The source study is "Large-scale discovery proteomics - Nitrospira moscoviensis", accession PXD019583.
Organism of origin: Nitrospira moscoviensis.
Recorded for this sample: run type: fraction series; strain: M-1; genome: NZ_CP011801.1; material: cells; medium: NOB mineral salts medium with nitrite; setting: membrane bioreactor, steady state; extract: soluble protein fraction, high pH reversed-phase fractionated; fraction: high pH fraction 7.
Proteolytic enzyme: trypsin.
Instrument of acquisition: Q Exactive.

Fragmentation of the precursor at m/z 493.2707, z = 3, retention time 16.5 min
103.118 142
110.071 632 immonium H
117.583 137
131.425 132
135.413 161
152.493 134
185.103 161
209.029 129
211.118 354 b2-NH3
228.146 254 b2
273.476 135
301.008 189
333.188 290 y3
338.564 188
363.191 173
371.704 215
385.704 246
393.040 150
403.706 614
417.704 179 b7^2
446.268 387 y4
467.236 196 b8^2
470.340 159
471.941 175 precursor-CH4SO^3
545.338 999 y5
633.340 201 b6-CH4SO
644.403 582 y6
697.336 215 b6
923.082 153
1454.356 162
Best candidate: ARPPM(ox)QHVVITGR
Confidence in the match: very strong
Other candidates: -
Error: -5.5 ppm; Explained intensity: 57%; Bond coverage: 6 of 12; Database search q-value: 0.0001; Source protein: corrinoid adenosyltransferase (cobO, A0A0K2GCC1); Position in protein: 152-164; Species: Nitrospira moscoviensis; Stretches of unproven order: A1-R2, P3-Q6, T11-R13